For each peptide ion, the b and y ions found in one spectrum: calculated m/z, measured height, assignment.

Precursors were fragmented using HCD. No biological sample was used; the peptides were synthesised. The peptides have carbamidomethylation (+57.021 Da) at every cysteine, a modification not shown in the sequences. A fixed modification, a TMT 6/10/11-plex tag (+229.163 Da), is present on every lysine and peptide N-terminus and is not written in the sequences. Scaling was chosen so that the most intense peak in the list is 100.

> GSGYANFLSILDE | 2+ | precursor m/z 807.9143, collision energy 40
148.060; 7 (y1) / 263.087; 14 (y2) / 287.192; 2 (b1) / 374.224; 3 (b2) / 376.171; 3 (y3) / 431.245; 11 (b3) / 594.308; 43 (b4) / 665.346; 36 (b5) /
779.389; 100 (b6) / 926.457; 31 (b7) / 1039.541; 7 (b8) / 1126.573; 6 (b9)

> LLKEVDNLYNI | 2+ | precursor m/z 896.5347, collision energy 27
246.145; 7 (y2) / 343.254; 6 (b1) / 409.208; 6 (y3) / 456.338; 3 (b2) / 521.357; 5 (b5++) / 578.871; 56 (b6++) / 635.892; 20 (b7++) / 692.434; 73 (b8++) /
773.966; 100 (b9++) / 813.596; 3 (b3) / 830.987; 92 (b10++) / 942.639; 2 (b4) / 1041.707; 3 (b5) / 1156.734; 6 (b6) / 1270.777; 3 (b7) / 1336.731; 2 (y9) /
1383.861; 5 (b8) / 1449.815; 1 (y10) / 1546.925; 2 (b9)

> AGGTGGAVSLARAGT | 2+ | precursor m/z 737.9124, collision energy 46
120.066; 6 (y1) / 177.087; 4 (y2) / 301.207; 40 (b1) / 358.229; 19 (b2) / 404.225; 8 (y4) / 415.250; 15 (b3) / 475.262; 10 (y5) / 516.298; 9 (b4) /
573.319; 14 (b5) / 588.346; 6 (y6) / 614.354; 3 (b12++) / 630.341; 72 (b6) / 675.378; 6 (y7) / 701.378; 100 (b7) / 774.447; 4 (y8) / 800.446; 28 (b8) /
845.484; 4 (y9) / 887.478; 36 (b9) / 902.505; 2 (y10) / 959.527; 7 (y11) / 1000.562; 4 (b10) / 1071.600; 4 (b11) / 1117.596; 4 (y13) / 1174.617; 9 (y14)

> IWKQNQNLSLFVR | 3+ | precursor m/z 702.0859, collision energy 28
175.119; 67 (y1) / 343.254; 67 (b1) / 443.799; 33 (b3++) / 507.829; 17 (b4++) / 564.850; 33 (b5++) / 621.372; 33 (y5) / 628.879; 33 (b6++) / 685.901; 50 (b7++) /
734.456; 17 (y6) / 742.443; 33 (b8++) / 785.959; 67 (b9++) / 788.462; 33 (y11++) / 842.501; 50 (b10++) / 848.499; 17 (y7) / 881.502; 100 (y12++) / 916.035; 33 (b11++) /
965.569; 50 (b12++) / 976.557; 17 (y8) / 1090.600; 33 (y9) / 1218.659; 17 (y10)